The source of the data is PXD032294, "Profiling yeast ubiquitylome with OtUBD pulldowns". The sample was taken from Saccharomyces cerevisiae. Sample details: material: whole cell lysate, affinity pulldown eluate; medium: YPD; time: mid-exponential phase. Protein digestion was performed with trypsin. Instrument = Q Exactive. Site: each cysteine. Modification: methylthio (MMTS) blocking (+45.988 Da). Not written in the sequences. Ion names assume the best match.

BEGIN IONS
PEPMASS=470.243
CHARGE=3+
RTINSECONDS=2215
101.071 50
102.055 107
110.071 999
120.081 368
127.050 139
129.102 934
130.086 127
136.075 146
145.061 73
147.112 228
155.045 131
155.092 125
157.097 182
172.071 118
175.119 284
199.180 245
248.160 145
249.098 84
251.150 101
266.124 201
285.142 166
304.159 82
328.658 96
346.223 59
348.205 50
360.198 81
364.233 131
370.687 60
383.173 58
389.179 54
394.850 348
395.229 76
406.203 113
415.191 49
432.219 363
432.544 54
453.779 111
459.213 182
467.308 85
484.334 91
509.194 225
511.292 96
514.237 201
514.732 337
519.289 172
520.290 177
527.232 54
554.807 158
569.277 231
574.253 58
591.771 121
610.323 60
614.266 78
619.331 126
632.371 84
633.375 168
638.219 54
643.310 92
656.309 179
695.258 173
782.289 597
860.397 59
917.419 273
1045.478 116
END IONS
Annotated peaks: 175.12 is y_1, 304.16 is y_2, 432.22 is y_3, 569.28 is y_4, 285.14 is y_4++, 656.31 is y_5, 328.66 is y_5++, 860.40 is y_7, 917.42 is y_8, 459.21 is y_8++, 1045.48 is y_9, 591.77 is y_10++, 394.85 is y_10+++, 432.54 is y_11+++, 364.23 is b_3, 415.19 is y_3-NH3, 514.24 is y_9-H2O++, 514.73 is y_9-NH3++, 346.22 is b_3-H2O, 199.18 is a_2, 251.15 is LH internal, 266.12 is HQ internal, 101.07 is imm(Q), 102.06 is imm(E), 110.07 is imm(H), 120.08 is imm(F)
Match: LLHQGGFSHQER 99%
Modifications: none; Formula: C61H93N21O18; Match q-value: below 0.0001; Protein match: Guanine nucleotide-binding protein alpha-1 subunit (GPA1, P08539); Location: 63-74; Protein's organism: Saccharomyces cerevisiae